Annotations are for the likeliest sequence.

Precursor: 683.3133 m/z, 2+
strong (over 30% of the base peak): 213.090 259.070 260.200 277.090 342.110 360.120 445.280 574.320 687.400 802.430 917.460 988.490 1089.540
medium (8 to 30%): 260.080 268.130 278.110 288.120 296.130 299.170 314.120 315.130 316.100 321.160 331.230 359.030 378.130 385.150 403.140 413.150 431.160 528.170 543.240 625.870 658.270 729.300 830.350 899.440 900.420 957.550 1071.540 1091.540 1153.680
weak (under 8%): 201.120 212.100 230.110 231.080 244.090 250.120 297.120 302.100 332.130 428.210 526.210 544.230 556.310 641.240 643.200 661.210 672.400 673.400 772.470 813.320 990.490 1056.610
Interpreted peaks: {"y2+": 260.200, "y3+": 331.230, "y4+": 445.280, "y5+": 574.320, "y6+": 687.400, "y7+": 802.430, "y8+": 917.460, "y9+": 988.490, "y10+": 1089.540, "b2+": 277.090, "b3+": 378.130, "y5-H2O+": 556.310, "y8-H2O+": 899.440, "y8-NH3+": 900.420, "y10-H2O+": 1071.540, "b2-H2O+": 259.070, "b3-H2O+": 360.120, "b4-H2O+": 431.160, "b6-H2O+": 661.210, "internal TAD": 288.120, "internal ENA-H2O": 297.120, "internal NAL": 299.170, "internal ADD": 302.100, "internal ENA": 315.130}
What it could be:
  EM(ox)TADDLENALK (prob. 99%)
Chemical formula: C55H92N14O24S
Calculated monoisotopic mass: 1364.6130 Da
Error: -0.7 ppm
Explained intensity: 61%
Cleavages seen: 9 of 11
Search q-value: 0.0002
Termini: one end was not made by the enzyme

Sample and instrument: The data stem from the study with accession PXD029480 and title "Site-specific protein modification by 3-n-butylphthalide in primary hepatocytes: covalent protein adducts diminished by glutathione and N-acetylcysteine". Species sampled: Rattus norvegicus. Digest: trypsin. The instrument in this experiment was Q Exactive HF-X.